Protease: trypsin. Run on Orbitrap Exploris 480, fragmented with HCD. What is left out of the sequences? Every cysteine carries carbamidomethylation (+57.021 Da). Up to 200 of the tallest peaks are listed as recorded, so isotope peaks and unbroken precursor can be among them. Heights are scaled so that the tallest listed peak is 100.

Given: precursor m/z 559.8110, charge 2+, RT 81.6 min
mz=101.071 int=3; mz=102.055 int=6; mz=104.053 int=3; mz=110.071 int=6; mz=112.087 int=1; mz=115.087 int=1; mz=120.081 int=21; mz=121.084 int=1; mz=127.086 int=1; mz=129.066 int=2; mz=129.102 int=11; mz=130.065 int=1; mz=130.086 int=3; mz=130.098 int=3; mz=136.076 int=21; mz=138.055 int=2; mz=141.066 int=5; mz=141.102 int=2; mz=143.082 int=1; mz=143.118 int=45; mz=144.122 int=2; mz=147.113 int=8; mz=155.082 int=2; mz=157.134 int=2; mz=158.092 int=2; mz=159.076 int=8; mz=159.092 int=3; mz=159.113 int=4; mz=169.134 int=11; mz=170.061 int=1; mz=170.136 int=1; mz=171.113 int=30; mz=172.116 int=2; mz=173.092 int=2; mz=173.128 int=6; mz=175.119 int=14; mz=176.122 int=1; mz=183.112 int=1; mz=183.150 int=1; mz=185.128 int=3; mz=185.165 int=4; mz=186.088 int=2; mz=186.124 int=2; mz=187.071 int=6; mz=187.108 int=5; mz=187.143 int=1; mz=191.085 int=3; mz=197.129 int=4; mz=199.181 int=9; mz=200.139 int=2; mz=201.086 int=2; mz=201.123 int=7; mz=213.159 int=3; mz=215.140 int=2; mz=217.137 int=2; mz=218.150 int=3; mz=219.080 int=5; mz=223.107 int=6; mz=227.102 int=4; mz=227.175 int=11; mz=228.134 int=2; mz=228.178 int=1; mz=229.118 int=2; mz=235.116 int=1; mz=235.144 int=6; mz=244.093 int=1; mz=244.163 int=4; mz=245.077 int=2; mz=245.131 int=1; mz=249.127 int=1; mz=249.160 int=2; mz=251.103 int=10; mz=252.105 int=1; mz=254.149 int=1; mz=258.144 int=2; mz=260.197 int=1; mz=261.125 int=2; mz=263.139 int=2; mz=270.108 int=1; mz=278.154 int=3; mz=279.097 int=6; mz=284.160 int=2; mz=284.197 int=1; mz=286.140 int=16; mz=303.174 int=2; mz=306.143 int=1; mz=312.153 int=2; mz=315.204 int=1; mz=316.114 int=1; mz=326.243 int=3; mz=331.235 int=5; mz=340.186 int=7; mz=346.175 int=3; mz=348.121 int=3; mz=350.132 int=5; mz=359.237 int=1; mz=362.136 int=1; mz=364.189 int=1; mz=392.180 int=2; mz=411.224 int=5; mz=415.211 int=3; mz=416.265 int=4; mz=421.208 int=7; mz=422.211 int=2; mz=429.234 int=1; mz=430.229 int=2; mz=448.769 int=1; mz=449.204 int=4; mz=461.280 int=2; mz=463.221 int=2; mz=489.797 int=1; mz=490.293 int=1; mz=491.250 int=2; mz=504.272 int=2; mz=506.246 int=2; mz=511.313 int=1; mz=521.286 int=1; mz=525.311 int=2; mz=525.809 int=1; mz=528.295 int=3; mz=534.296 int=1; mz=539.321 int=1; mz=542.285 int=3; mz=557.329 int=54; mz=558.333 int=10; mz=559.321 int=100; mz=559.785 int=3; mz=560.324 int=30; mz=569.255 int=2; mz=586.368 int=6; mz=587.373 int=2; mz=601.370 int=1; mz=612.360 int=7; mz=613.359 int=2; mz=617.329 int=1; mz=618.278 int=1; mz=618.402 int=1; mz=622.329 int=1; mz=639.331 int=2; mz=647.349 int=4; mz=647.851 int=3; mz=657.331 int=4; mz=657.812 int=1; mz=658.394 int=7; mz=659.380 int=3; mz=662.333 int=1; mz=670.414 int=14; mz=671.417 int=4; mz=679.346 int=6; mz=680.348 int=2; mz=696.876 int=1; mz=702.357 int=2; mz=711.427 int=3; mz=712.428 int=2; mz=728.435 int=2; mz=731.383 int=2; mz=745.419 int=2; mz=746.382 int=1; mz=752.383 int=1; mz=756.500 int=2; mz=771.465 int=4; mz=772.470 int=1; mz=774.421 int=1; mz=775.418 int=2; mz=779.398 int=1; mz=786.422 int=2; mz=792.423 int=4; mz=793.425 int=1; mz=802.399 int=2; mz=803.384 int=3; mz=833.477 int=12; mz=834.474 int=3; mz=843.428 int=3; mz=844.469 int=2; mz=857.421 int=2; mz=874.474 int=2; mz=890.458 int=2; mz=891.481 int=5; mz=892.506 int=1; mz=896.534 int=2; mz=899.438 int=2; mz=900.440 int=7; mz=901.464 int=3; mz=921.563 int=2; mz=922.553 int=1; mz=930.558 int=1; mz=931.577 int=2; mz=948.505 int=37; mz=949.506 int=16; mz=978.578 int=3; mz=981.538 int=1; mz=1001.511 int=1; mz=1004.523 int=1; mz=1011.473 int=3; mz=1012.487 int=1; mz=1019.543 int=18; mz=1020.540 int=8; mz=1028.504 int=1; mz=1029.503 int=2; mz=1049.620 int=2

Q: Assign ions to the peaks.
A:
* 147.113 = y1
* 218.150 = y2
* 331.235 = y3
* 557.329 = y5
* 670.414 = y6
* 833.477 = y7
* 948.505 = y8
* 1019.543 = y9
* 171.113 = b2
* 286.140 = b3
* 449.204 = b4
* 901.464 = b8
* 129.102 = y1-H2O
* 130.086 = y1-NH3
* 200.139 = y2-H2O
* 201.123 = y2-NH3
* 539.321 = y5-H2O
* 143.118 = a2
* 258.144 = a3
* 421.208 = a4
* 157.134 = int(LA-CO)
* 159.076 = int(AD-CO)
* 185.128 = int(LA)
* 187.071 = int(AD)
* 227.102 = int(PE)
* 251.103 = int(DY-CO)
* 279.097 = int(DY)
* 340.186 = int(IPE)
* 350.132 = int(ADY)
* 392.180 = int(DYI)
* 411.224 = int(PELA)
* 463.221 = int(ADYI)
* 102.055 = immonium E
* 136.076 = immonium Y
* 144.122 = a2 M+1
* 172.116 = b2 M+1
* 252.105 = int(DY-CO) M+1
* 422.211 = a4 M+1
* 558.333 = y5 M+1
* 671.417 = y6 M+1
* 834.474 = y7 M+1
* 949.506 = y8 M+1
* 1020.540 = y9 M+1

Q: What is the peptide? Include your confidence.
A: {"VADYIPELAK": "99%"}
Probably co-isolated: ISYVGEQGWELHMK (3+), giving y2 278.154, b3 364.189, y3 415.211, y4 528.295, y7 900.440, y8 1028.504